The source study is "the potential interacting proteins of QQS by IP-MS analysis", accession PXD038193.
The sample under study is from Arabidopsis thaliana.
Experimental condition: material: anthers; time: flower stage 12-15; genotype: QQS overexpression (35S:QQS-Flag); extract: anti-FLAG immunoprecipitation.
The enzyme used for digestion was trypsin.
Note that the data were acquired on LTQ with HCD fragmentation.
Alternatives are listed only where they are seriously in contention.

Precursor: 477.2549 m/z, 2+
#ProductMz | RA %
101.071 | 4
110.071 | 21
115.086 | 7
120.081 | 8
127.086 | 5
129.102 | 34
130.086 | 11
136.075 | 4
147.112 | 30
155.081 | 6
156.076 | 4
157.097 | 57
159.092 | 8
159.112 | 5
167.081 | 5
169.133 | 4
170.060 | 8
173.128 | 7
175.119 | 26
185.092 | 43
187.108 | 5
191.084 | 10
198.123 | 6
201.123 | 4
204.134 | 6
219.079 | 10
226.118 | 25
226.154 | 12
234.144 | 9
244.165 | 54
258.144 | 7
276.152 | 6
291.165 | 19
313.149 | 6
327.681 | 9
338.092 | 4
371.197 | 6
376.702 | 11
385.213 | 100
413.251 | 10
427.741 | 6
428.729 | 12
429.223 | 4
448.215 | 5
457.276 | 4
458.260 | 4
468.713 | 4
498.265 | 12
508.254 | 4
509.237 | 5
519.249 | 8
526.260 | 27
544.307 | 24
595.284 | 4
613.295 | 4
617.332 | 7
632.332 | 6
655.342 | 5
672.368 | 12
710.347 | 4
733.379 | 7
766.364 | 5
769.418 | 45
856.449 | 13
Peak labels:
101.071  immonium Q
129.102  y1-H2O
130.086  y1-NH3
147.112  y1
157.097  a2
167.081  b2-H2O
185.092  b2
198.123  internal-PQ-CO
226.118  internal-PQ
226.154  y2-H2O
244.165  y2
313.149  internal-SPQ
327.681  y7-H2O²⁺
376.702  y8-NH3²⁺
385.213  y8²⁺
428.729  y9²⁺
457.276  y5
526.260  internal-PQSGGV
544.307  y6
655.342  y7-NH3
672.368  y7
710.347  b8
769.418  y8
856.449  y9
Putative IDs:
1) PSPQSGGVPK: 99%
Calculated monoisotopic mass: 952.4978 Da; Intensity explained: 65%; Bonds covered: 7 of 9; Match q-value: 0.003; Observed mass: 952.495 Da; Residues the ladder does not order: G6-V8